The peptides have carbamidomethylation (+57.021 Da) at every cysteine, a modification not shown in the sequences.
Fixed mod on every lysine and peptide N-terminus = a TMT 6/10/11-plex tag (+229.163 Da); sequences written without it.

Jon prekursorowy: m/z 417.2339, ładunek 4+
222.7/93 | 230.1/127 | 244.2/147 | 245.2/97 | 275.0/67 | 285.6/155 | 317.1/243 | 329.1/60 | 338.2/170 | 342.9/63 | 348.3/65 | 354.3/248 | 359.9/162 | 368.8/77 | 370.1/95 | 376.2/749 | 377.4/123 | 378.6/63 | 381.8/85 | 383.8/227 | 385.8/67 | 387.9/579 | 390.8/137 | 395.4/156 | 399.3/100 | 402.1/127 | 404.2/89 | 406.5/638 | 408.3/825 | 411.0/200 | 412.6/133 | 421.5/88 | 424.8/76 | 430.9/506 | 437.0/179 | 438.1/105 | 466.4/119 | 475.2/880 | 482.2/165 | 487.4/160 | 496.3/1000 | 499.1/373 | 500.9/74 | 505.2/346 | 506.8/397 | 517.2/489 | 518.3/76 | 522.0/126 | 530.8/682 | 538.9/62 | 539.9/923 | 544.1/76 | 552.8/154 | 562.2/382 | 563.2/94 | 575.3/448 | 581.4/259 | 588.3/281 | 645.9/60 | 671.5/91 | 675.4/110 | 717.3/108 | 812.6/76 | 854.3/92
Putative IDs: {"WTAEHHLGEK": "99%"}
Modified residues: only the fixed ones | Precursor error: +1.5 ppm | Intensity explained: 58% | Source protein: Coronin-2A (Coro2a, Q8C0P5) | Protein positions: 452-461 | Organism: Mus musculus
What each peak is:
y1 376.2
y2 505.2
y3 562.2
y4 675.4
y4 2+ 338.2
y5 2+ 406.5
y6 2+ 475.2
y7 2+ 539.9
y8 2+ 575.3
b2 517.2
b3 588.3
b4 717.3
b5 854.3
b6 2+ 496.3
b7 2+ 552.8
b8 2+ 581.4
b8 3+ 387.9
b9 2+ 645.9
b9 3+ 430.9
b2-H2O 499.1
p-H2O 4+ 412.6
b2 13C 518.3
y3 13C 563.2

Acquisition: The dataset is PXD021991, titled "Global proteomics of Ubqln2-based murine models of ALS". The study covers Homo sapiens and Mus musculus. The sample: material: hippocampus; tmt channels: Ubqln2 knockout and wild type littermates mixed; method: TMT10-plex SPS-MS3, Orbitrap Fusion; fraction: 7. Protein digestion was performed with trypsin. Frag. method: CID. Fragment m/z values are accurate only to about 0.5.